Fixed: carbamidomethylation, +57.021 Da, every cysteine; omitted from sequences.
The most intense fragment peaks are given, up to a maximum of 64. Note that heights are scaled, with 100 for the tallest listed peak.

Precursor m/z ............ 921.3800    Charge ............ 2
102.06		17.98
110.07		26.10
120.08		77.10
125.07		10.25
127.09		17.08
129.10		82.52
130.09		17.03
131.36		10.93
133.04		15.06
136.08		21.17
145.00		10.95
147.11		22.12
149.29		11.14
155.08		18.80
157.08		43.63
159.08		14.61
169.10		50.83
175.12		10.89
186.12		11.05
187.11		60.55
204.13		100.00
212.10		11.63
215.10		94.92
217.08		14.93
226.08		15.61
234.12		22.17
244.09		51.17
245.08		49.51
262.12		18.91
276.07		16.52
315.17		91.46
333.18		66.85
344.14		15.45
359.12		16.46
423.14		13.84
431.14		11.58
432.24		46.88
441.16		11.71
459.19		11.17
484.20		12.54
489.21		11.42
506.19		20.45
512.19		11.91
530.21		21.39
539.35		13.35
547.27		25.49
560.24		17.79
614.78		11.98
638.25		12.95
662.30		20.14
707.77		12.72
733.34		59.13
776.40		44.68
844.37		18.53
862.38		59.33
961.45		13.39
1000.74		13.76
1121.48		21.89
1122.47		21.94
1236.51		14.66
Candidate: VDENFDCVEADDVEGK at M+1
P(correct): 85%
Next best: none close
Modified residues: only the fixed ones
Calculated mass: 1839.7469 Da
Share of listed intensity explained: 72%
Cleavages seen: 13 of 15
Source protein: Histone acetyltransferase type B catalytic subunit (HAT1, O14929)
Location: 95-110
Organism: Homo sapiens
Precursor neutral mass: 1840.745 Da (M+1 peak)
Stretches of unproven order: V1-D2, N4-F5
Ions assigned:
102.06		17.98 "Imm-E"
110.07		26.10 "unknown"
120.08		77.10 "Imm-F"
125.07		10.25 "unknown"
127.09		17.08 "unknown"
129.10		82.52 "y1-H2O"
130.09		17.03 "y1-NH3"
131.36		10.93 "unknown"
133.04		15.06 "Imm-C(cam)"
136.08		21.17 "unknown"
145.00		10.95 "unknown"
147.11		22.12 "y1"
149.29		11.14 "unknown"
155.08		18.80 "unknown"
157.08		43.63 "unknown"
159.08		14.61 "unknown"
169.10		50.83 "unknown"
175.12		10.89 "unknown"
186.12		11.05 "y2-H2O"
187.11		60.55 "a2"
204.13		100.00 "y2"
212.10		11.63 "unknown"
215.10		94.92 "b2"
217.08		14.93 "int. DE-CO"
226.08		15.61 "int. EN-H2O"
234.12		22.17 "int. NF-CO"
244.09		51.17 "int. EN"
245.08		49.51 "int. DE"
262.12		18.91 "int. NF"
276.07		16.52 "int. DC"
315.17		91.46 "y3-H2O"
333.18		66.85 "y3"
344.14		15.45 "b3"
359.12		16.46 "int. DEN"
423.14		13.84 "int. FDC"
431.14		11.58 "int. EADD"
432.24		46.88 "y4"
441.16		11.71 "b4-NH3"
459.19		11.17 "unknown"
484.20		12.54 "unknown"
489.21		11.42 "unknown"
506.19		20.45 "int. DENF"
512.19		11.91 "unknown"
530.21		21.39 "unknown"
539.35		13.35 "unknown"
547.27		25.49 "y5"
560.24		17.79 "unknown"
614.78		11.98 "unknown"
638.25		12.95 "unknown"
662.30		20.14 "y6"
707.77		12.72 "unknown"
733.34		59.13 "y7"
776.40		44.68 "unknown"
844.37		18.53 "y8-H2O"
862.38		59.33 "y8"
961.45		13.39 "y9"
1000.74		13.76 "unknown"
1121.48		21.89 "y10"
1122.47		21.94 "unknown"
1236.51		14.66 "y11"

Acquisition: Organism(s): Homo sapiens. The sample: material: peripheral blood mononuclear cells; treatment: untreated control; extract: cytoplasmic proteins; method: LC-MS/MS, Q Exactive. Digestion of the proteins employed trypsin. Acquired with HCD fragmentation.